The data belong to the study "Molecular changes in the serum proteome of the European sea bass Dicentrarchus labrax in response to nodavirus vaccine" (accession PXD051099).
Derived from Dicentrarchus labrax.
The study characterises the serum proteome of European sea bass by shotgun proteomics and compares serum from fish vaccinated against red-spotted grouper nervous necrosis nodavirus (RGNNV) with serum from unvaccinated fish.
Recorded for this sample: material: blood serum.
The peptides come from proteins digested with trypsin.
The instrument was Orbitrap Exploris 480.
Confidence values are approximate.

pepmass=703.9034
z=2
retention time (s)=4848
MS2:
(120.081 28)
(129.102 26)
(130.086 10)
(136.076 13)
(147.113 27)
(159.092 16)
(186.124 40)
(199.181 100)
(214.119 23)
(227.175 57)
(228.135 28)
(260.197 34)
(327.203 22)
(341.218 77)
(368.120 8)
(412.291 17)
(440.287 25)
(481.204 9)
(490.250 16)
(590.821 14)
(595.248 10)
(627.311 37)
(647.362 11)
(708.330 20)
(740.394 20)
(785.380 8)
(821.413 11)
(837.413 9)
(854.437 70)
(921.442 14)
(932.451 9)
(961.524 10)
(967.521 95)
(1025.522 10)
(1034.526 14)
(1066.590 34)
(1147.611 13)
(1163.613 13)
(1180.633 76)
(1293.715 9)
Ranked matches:
* ILNVINLHDDLK (confident, 99%)
Modified residues: none
Formula: C63H107N17O19
Bond coverage: 10 of 11
From protein: B30.2/SPRY domain-containing protein (si:ch211-14a17.10, A0A8P4GA14)
Protein positions: 477-488
Protein's organism: Dicentrarchus labrax
Precursor neutral mass: 1405.792 Da
Specificity: one end was not made by the enzyme
Order not fixed by the main ion series: none
Fragment assignments: {"y1-H2O": 129.102, "y1-NH3": 130.086, "y1": 147.113, "internal NV-CO": 186.124, "a2": 199.181, "internal NV": 214.119, "b2": 227.175, "internal LN": 228.135, "y2": 260.197, "internal LNV": 327.203, "b3": 341.218, "internal HDD": 368.120, "a4": 412.291, "b4": 440.287, "internal LHDD": 481.204, "y4": 490.250, "y10++": 590.821, "y5": 627.311, "y11++": 647.362, "y6": 740.394, "y7-NH3": 837.413, "y7": 854.437, "y8": 967.521, "y9": 1066.590, "b10": 1147.611, "y10-NH3": 1163.613, "y10": 1180.633, "y11": 1293.715}